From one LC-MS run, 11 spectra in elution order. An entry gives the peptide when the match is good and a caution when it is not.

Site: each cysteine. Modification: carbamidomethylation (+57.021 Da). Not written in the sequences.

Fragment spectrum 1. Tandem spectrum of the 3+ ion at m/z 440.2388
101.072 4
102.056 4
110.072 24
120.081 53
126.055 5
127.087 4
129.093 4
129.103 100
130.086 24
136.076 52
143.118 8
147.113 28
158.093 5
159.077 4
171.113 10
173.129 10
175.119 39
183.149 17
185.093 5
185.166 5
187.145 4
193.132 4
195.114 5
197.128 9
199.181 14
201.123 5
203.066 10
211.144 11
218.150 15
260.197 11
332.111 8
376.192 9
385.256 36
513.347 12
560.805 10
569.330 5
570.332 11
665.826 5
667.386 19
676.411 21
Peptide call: TPSN(+0.98)ELYKPLR
Posterior probability: 99%
Elemental formula: C59H95N15O19
Organism: Homo sapiens
Precursor neutral mass: 1317.695 Da
Order not shown by the fragments: T1-P2, S3-L6, P9-L10
Annotated peaks:
101.072 4 none
102.056 4 immonium E
110.072 24 none
120.081 53 none
126.055 5 none
127.087 4 none
129.093 4 none
129.103 100 none
130.086 24 none
136.076 52 immonium Y
143.118 8 none
147.113 28 none
158.093 5 y1-NH3
159.077 4 none
171.113 10 a2
173.129 10 none
175.119 39 y1
183.149 17 none
185.093 5 none
185.166 5 none
187.145 4 none
193.132 4 y3(2+)
195.114 5 none
197.128 9 none
199.181 14 none
201.123 5 none
203.066 10 none
211.144 11 none
218.150 15 none
260.197 11 none
332.111 8 internal SN(+0.98)E
376.192 9 none
385.256 36 y3
513.347 12 y4
560.805 10 y9(2+)
569.330 5 none
570.332 11 none
665.826 5 none
667.386 19 none
676.411 21 y5

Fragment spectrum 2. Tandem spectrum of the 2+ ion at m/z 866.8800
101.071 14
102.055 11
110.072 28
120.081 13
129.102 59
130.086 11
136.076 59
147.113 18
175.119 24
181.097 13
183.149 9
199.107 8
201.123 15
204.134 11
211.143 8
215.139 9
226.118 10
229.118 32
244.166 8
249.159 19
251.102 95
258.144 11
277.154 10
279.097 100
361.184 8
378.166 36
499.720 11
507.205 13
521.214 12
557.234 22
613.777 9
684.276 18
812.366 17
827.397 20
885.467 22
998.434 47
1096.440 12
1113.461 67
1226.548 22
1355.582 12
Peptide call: DYVEIN(+0.98)GEKYCGER
Posterior probability: 99%
Elemental formula: C73H109N19O28S
Organism: Homo sapiens
Precursor neutral mass: 1731.745 Da
Order not shown by the fragments: D1-Y2, G7-E8, G12-E13
Annotated peaks:
101.071 14 none
102.055 11 immonium E
110.072 28 none
120.081 13 none
129.102 59 none
130.086 11 none
136.076 59 immonium Y
147.113 18 none
175.119 24 y1
181.097 13 none
183.149 9 none
199.107 8 none
201.123 15 internal VE-CO
204.134 11 none
211.143 8 none
215.139 9 none
226.118 10 none
229.118 32 internal VE
244.166 8 none
249.159 19 none
251.102 95 a2
258.144 11 internal EK
277.154 10 none
279.097 100 b2
361.184 8 y3
378.166 36 b3
499.720 11 y8(2+)
507.205 13 b4
521.214 12 y4
557.234 22 y9(2+)
613.777 9 y10(2+)
684.276 18 y5
812.366 17 y6
827.397 20 none
885.467 22 none
998.434 47 y8
1096.440 12 y9-NH3
1113.461 67 y9
1226.548 22 y10
1355.582 12 y11

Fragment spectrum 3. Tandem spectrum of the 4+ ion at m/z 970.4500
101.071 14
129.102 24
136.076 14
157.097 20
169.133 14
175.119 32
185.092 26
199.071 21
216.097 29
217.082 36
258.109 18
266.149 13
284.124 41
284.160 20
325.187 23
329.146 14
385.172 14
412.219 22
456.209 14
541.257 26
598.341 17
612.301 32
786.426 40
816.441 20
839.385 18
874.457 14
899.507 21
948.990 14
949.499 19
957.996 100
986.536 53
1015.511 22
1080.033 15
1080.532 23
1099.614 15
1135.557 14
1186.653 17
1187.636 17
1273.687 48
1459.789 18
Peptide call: SPVQEASSATDTDTNSQEDPADTASVSSLSLSTGHTKR selected as M+1
Posterior probability: 75%
Alternative assignments: SPVQEASSATDTDTN(+0.98)SQEDPADTASVSSLSLSTGHTKR (10%)
Organism: Homo sapiens
Precursor neutral mass: 3877.771 Da (M+1 peak)
Annotated peaks, taking the likeliest candidate:
101.071 14 immonium Q
129.102 24 none
136.076 14 none
157.097 20 a2
169.133 14 none
175.119 32 y1
185.092 26 b2
199.071 21 internal TD-H2O
216.097 29 internal TN
217.082 36 internal TD
258.109 18 internal QE
266.149 13 b3-H2O
284.124 41 internal DPA
284.160 20 b3
325.187 23 internal PVQ
329.146 14 internal QEA
385.172 14 internal PADT
412.219 22 b4
456.209 14 internal PADTA
541.257 26 b5
598.341 17 y5
612.301 32 b6
786.426 40 y7
816.441 20 y16(2+)
839.385 18 b9-H2O
874.457 14 none
899.507 21 y8
948.990 14 y19-H2O(2+)
949.499 19 y19-H2O(2+) isotope
957.996 100 y19(2+)
986.536 53 y9
1015.511 22 y20(2+)
1080.033 15 y21(2+)
1080.532 23 y21(2+) isotope
1099.614 15 y10
1135.557 14 y22-NH3(2+)
1186.653 17 y11
1187.636 17 none
1273.687 48 y12
1459.789 18 y14

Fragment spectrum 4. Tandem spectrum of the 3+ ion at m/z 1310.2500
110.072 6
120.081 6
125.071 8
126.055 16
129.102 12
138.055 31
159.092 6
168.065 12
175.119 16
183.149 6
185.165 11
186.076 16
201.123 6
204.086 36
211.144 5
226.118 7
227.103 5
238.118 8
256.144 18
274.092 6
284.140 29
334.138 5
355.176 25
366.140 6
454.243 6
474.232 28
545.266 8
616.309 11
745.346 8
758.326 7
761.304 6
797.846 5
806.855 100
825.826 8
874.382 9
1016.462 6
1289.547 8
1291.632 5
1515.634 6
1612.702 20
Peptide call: VIPLAQDHEDEN(+0.98)EEGGEVPWAPPEGSEAAEEAAPSDR
Posterior probability: 40%
Alternative assignments: VIPLAQ(+0.98)DHEDENEEGGEVPWAPPEGSEAAEEAAPSDR (25%); VIPLAQDHEDENEEGGEVPWAPPEGSEAAEEAAPSDR selected as M+1 (25%)
Organism: Homo sapiens
Precursor neutral mass: 3927.728 Da
Annotated peaks, taking the likeliest candidate:
110.072 6 immonium H
120.081 6 none
125.071 8 none
126.055 16 none
129.102 12 none
138.055 31 none
159.092 6 immonium W
168.065 12 none
175.119 16 y1
183.149 6 internal IP-CO
185.165 11 a2
186.076 16 none
201.123 6 none
204.086 36 none
211.144 5 internal IP
226.118 7 none
227.103 5 internal PE
238.118 8 none
256.144 18 internal PW-CO
274.092 6 none
284.140 29 internal PW
334.138 5 none
355.176 25 internal PWA
366.140 6 none
454.243 6 internal VPWA
474.232 28 y4
545.266 8 y5
616.309 11 y6
745.346 8 y7
758.326 7 y15(2+)
761.304 6 none
797.846 5 y16-H2O(2+)
806.855 100 y16(2+)
825.826 8 none
874.382 9 y8
1016.462 6 y10
1289.547 8 y13
1291.632 5 none
1515.634 6 y15
1612.702 20 y16

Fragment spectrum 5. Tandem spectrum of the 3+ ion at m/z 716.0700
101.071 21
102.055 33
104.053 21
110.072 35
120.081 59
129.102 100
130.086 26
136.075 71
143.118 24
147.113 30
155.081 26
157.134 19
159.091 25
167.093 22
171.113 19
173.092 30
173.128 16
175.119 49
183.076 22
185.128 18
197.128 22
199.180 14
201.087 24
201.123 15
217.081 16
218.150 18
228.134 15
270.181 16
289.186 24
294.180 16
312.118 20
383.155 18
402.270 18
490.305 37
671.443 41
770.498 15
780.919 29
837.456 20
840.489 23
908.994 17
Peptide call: KAVQLTQAMDTSTVGVLLAAK selected as M+1
Posterior probability: 90%
Elemental formula: C93H165N25O30S
Organism: Homo sapiens
Precursor neutral mass: 2145.188 Da (M+1 peak)
Order not shown by the fragments: K1-A8, M9-V14, G15-L17
Annotated peaks:
101.071 21 immonium Q
102.055 33 none
104.053 21 immonium M
110.072 35 none
120.081 59 none
129.102 100 y1-H2O
130.086 26 y1-NH3
136.075 71 none
143.118 24 none
147.113 30 y1
155.081 26 none
157.134 19 none
159.091 25 none
167.093 22 none
171.113 19 none
173.092 30 none
173.128 16 none
175.119 49 none
183.076 22 none
185.128 18 none
197.128 22 none
199.180 14 none
201.087 24 none
201.123 15 y2-NH3
217.081 16 none
218.150 18 y2
228.134 15 none
270.181 16 none
289.186 24 y3
294.180 16 none
312.118 20 none
383.155 18 none
402.270 18 y4
490.305 37 none
671.443 41 y7
770.498 15 none
780.919 29 none
837.456 20 none
840.489 23 b8
908.994 17 none

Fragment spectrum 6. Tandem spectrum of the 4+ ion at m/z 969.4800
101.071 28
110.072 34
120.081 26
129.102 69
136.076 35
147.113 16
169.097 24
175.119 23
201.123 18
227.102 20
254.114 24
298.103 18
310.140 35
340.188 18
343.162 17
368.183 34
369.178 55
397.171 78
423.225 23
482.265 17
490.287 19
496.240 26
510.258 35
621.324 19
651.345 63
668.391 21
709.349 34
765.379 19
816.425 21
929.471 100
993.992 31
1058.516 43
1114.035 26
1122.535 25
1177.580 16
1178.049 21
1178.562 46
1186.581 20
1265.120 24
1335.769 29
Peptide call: SSPAPPDLPTPGSAAGVQQEEPETIPERTPADLEFSR selected as M+1
Posterior probability: 90%
Elemental formula: C167H261N45O61
Organism: Homo sapiens
Precursor neutral mass: 3873.891 Da (M+1 peak)
Order not shown by the fragments: S1-A4, P5-L8, P9-V17, P22-E23, T24-D32, L33-S36
Annotated peaks:
101.071 28 immonium Q
110.072 34 none
120.081 26 immonium F
129.102 69 none
136.076 35 none
147.113 16 none
169.097 24 internal PA
175.119 23 y1
201.123 18 none
227.102 20 internal EP
254.114 24 b3-H2O
298.103 18 none
310.140 35 internal PPD
340.188 18 internal IPE
343.162 17 b4
368.183 34 none
369.178 55 none
397.171 78 none
423.225 23 internal PPDL
482.265 17 none
490.287 19 none
496.240 26 none
510.258 35 none
621.324 19 internal PPDLPT
651.345 63 y5
668.391 21 none
709.349 34 none
765.379 19 b8
816.425 21 y14(2+)
929.471 100 y16(2+)
993.992 31 y17(2+)
1058.516 43 y18(2+)
1114.035 26 y19-NH3(2+)
1122.535 25 y19(2+)
1177.580 16 none
1178.049 21 none
1178.562 46 none
1186.581 20 y20(2+)
1265.120 24 none
1335.769 29 none

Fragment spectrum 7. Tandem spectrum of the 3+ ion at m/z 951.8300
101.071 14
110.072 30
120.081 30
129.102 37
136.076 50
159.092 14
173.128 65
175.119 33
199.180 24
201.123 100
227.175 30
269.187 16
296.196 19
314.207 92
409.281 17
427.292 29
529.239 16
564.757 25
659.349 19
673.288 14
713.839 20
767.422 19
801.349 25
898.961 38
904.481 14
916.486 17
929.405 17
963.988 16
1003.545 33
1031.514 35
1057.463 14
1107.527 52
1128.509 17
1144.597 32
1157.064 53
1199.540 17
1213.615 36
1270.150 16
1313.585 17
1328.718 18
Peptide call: SLLLLVCQEPERAQPDVHFFQGLR selected as M+1
Posterior probability: 90%
Elemental formula: C128H202N36O36S
Organism: Homo sapiens
Precursor neutral mass: 2852.468 Da (M+1 peak)
Order not shown by the fragments: S1-L2, C7-E9, P10-D16, F19-L23
Annotated peaks:
101.071 14 immonium Q
110.072 30 immonium H
120.081 30 immonium F
129.102 37 none
136.076 50 none
159.092 14 none
173.128 65 a2
175.119 33 y1
199.180 24 internal LL-CO
201.123 100 b2
227.175 30 internal LL
269.187 16 none
296.196 19 b3-H2O
314.207 92 b3
409.281 17 b4-H2O
427.292 29 b4
529.239 16 none
564.757 25 none
659.349 19 none
673.288 14 none
713.839 20 none
767.422 19 y6
801.349 25 none
898.961 38 y15(2+)
904.481 14 y7
916.486 17 none
929.405 17 none
963.988 16 none
1003.545 33 y8
1031.514 35 none
1057.463 14 none
1107.527 52 y18(2+)
1128.509 17 none
1144.597 32 none
1157.064 53 y19(2+)
1199.540 17 none
1213.615 36 y20(2+)
1270.150 16 y21(2+)
1313.585 17 none
1328.718 18 none

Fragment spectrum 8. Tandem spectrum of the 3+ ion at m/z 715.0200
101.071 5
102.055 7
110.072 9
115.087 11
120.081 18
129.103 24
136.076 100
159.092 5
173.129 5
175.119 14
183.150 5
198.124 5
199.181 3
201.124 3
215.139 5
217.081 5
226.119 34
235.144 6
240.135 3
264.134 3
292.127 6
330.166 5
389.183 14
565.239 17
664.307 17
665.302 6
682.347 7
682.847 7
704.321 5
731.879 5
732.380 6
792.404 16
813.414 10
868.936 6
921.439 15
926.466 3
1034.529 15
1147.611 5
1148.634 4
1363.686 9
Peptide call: AGYPQ(+0.98)YVSEILEKVTCER
Posterior probability: 85%
Alternative assignments: AGYPQYVSEILEKVTCER selected as M+1 (10%)
Either deamidation, or the instrument picked a heavier isotope.
Elemental formula: C94H147N23O32S
Organism: Homo sapiens
Precursor neutral mass: 2142.038 Da
Order not shown by the fragments: A1-Y3, S8-E9, T15-E17
Annotated peaks, taking the likeliest candidate:
101.071 5 a2
102.055 7 immonium E
110.072 9 none
115.087 11 none
120.081 18 none
129.103 24 none
136.076 100 immonium Y
159.092 5 none
173.129 5 internal VT-CO
175.119 14 y1
183.150 5 none
198.124 5 none
199.181 3 none
201.124 3 internal VT
215.139 5 none
217.081 5 internal SE
226.119 34 none
235.144 6 none
240.135 3 none
264.134 3 a3
292.127 6 b3
330.166 5 internal SEI
389.183 14 b4
565.239 17 y4
664.307 17 y5
665.302 6 none
682.347 7 y11(2+)
682.847 7 y11(2+) isotope
704.321 5 none
731.879 5 y12(2+)
732.380 6 y12(2+) isotope
792.404 16 y6
813.414 10 y13(2+)
868.936 6 y14-H2O(2+)
921.439 15 y7
926.466 3 y15(2+)
1034.529 15 y8
1147.611 5 y9
1148.634 4 none
1363.686 9 y11

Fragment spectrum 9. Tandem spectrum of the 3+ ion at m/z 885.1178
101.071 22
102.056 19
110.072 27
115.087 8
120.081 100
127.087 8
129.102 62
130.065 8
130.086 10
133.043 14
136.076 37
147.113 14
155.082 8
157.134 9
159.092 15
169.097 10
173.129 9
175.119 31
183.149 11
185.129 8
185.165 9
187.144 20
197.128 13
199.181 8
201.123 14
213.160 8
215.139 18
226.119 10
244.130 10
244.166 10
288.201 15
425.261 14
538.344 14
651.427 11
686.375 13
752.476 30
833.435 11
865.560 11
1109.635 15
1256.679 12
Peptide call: KDTEVLFCFEQFDELTLLHLR
Posterior probability: 99%
Elemental formula: C121H185N29O36S
Organism: Homo sapiens
Precursor neutral mass: 2652.332 Da
Order not shown by the fragments: K1-D2, T3-L6, C8-Q11, D13-E14
Annotated peaks:
101.071 22 immonium Q
102.056 19 immonium E
110.072 27 immonium H
115.087 8 none
120.081 100 immonium F
127.087 8 none
129.102 62 none
130.065 8 none
130.086 10 none
133.043 14 immonium C(cam)
136.076 37 none
147.113 14 none
155.082 8 none
157.134 9 none
159.092 15 none
169.097 10 none
173.129 9 none
175.119 31 y1
183.149 11 none
185.129 8 none
185.165 9 internal VL-CO
187.144 20 internal LT-CO
197.128 13 internal LT-H2O
199.181 8 none
201.123 14 none
213.160 8 internal VL
215.139 18 internal LT
226.119 10 b2-H2O
244.130 10 b2
244.166 10 none
288.201 15 y2
425.261 14 y3
538.344 14 y4
651.427 11 y5
686.375 13 b6
752.476 30 y6
833.435 11 b7
865.560 11 y7
1109.635 15 y9
1256.679 12 y10

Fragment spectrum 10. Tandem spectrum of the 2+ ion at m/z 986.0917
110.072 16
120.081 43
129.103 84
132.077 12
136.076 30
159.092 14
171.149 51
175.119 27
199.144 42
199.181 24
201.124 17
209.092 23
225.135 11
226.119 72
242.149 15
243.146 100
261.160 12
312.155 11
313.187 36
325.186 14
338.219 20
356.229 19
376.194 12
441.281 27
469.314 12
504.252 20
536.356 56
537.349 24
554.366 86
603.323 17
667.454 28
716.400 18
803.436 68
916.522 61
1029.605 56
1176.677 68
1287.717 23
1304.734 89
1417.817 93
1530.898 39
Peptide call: VVNKLIQFLISLVQSNR
Posterior probability: 99%
Elemental formula: C90H155N25O24
Organism: Homo sapiens
Precursor neutral mass: 1970.169 Da
Order not shown by the fragments: S15-N16
Annotated peaks:
110.072 16 none
120.081 43 immonium F
129.103 84 none
132.077 12 none
136.076 30 none
159.092 14 none
171.149 51 a2
175.119 27 y1
199.144 42 b2
199.181 24 none
201.124 17 internal IS
209.092 23 none
225.135 11 none
226.119 72 none
242.149 15 internal IQ
243.146 100 internal NK
261.160 12 internal FL
312.155 11 none
313.187 36 b3
325.186 14 none
338.219 20 none
356.229 19 internal NKL
376.194 12 y3
441.281 27 b4
469.314 12 internal NKLI
504.252 20 y4
536.356 56 b5-H2O
537.349 24 none
554.366 86 b5
603.323 17 y5
667.454 28 b6
716.400 18 y6
803.436 68 y7
916.522 61 y8
1029.605 56 y9
1176.677 68 y10
1287.717 23 y11-NH3
1304.734 89 y11
1417.817 93 y12
1530.898 39 y13

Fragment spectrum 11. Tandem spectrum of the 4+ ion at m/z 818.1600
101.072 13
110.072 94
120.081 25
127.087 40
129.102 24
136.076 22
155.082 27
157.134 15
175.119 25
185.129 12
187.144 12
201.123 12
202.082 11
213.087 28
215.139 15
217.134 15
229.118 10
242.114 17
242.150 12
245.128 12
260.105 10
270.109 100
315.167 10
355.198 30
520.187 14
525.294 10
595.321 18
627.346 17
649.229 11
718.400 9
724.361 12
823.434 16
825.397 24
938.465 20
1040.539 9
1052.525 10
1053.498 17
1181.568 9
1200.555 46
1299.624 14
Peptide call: GPDLAVLQAEREVDILNHVFDDVESFVSR
Posterior probability: 90%
Elemental formula: C144H225N39O48
Organism: Homo sapiens
Precursor neutral mass: 3268.611 Da
Order not shown by the fragments: G1-P2, L4-H18, F20-D21, S25-S28
Annotated peaks:
101.072 13 immonium Q
110.072 94 immonium H
120.081 25 immonium F
127.087 40 a2
129.102 24 none
136.076 22 none
155.082 27 b2
157.134 15 internal LA-CO
175.119 25 y1
185.129 12 internal LA
187.144 12 none
201.123 12 internal DL-CO
202.082 11 none
213.087 28 internal PD
215.139 15 none
217.134 15 none
229.118 10 internal DL
242.114 17 a3
242.150 12 internal LQ
245.128 12 y2-NH3
260.105 10 none
270.109 100 b3
315.167 10 none
355.198 30 none
520.187 14 none
525.294 10 none
595.321 18 y5
627.346 17 none
649.229 11 none
718.400 9 none
724.361 12 y6
823.434 16 y7
825.397 24 none
938.465 20 y8
1040.539 9 none
1052.525 10 none
1053.498 17 none
1181.568 9 none
1200.555 46 y10
1299.624 14 y11

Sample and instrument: The origin of the sample is Homo sapiens. The sample: strain: ZR-75-1; material: cultured breast cancer cells; health: breast carcinoma cell line; method: label-free LC-MS/MS, Q Exactive. The protease here was trypsin. The fragments were produced by HCD.